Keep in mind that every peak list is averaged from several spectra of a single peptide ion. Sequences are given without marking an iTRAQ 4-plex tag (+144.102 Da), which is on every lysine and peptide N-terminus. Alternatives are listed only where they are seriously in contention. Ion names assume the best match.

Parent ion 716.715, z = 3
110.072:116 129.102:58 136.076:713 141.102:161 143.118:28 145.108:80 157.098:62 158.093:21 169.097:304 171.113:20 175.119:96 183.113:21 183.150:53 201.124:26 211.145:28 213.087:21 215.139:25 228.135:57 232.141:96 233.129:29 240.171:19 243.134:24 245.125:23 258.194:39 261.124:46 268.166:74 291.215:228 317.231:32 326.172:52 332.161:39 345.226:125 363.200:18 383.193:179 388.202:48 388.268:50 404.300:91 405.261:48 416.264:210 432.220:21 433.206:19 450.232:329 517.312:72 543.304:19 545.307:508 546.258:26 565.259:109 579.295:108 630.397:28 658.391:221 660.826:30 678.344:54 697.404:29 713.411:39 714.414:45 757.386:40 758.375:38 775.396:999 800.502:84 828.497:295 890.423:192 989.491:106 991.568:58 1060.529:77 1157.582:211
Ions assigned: y1 +R 175.119; y3 +TS 363.200; y4 +S 450.232; y5 +D 565.259; y6 +L 678.344; y7 +P 775.396; y7^2 388.202; y8 +D 890.423; y9 +V 989.491; y10 +A 1060.529; y11 +P 1157.582; y11^2 579.295; y12^2 +Y 660.826; b1 +S 232.141; b2 +I 345.226; b3 +A 416.264; b4 +E 545.307; b5 +L 658.391; b7 +GI 828.497; b8 +Y 991.568; y1-NH3 158.093; y2-NH3 245.125; y4-H2O 432.220; y4-NH3 433.206; y7-H2O 757.386; y7-NH3 758.375; b6-H2O 697.404; a2 317.231; a3 388.268; a4 517.312; a5 630.397; a7 800.502; internal PA-CO 141.102; internal LG-CO 143.118; internal PA 169.097; internal LG 171.113; internal PL-CO 183.150; internal PL 211.145; internal DP 213.087; internal EL-CO 215.139; internal YP-CO 233.129; internal EL 243.134; internal YP 261.124; internal PAV 268.166; internal DPL 326.172; internal YPA 332.161; internal PAVD 383.193; immonium Y 136.076; whole tag 145.108
Putative peptide: SIAELGIYPAVDPLDSTSR (confidence 99%)
Modified residues: only the fixed ones
Chemical formula: C92[13C]3H154N23[15N]O32
Bonds covered: 16 of 18

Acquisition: Material from Plasmodium falciparum was analysed. Ions fragmented via HCD.